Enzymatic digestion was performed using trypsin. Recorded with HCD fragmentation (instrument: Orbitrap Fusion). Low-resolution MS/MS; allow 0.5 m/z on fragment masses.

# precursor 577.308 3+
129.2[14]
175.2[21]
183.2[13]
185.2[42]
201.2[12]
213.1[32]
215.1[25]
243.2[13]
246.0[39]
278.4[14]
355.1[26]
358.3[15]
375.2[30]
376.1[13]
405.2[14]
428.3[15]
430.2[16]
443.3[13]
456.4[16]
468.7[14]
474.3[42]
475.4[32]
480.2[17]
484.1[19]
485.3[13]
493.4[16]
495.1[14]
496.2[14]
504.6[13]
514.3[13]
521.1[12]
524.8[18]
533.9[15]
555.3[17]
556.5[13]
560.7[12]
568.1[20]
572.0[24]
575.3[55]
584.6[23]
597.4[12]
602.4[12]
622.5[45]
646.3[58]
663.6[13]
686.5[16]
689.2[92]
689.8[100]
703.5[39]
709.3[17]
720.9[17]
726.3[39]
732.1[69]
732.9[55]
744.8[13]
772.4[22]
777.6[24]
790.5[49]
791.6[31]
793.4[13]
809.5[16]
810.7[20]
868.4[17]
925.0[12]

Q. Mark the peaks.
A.
175.2,y1
246.0,y2
375.2,y3
474.3,y4
575.3,y5
703.5,y6
790.5,y7
213.1,b2
726.3,b7
514.3,b10(2+)
772.4,y7-H2O
709.3,b7-NH3
185.2,a2
456.4,b4 or y4-H2O
791.6,y7 M+1

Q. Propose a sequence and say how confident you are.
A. LVENQAATLSQTVEAR - very high, 99%

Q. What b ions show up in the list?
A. b2, b7 and b10.

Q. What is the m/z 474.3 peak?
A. The peak at m/z 474.3 is the ion y4, which here means the last 4 residues (VEAR), charge 1+.

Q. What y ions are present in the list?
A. y1, y2, y3, y4, y5, y6 and y7.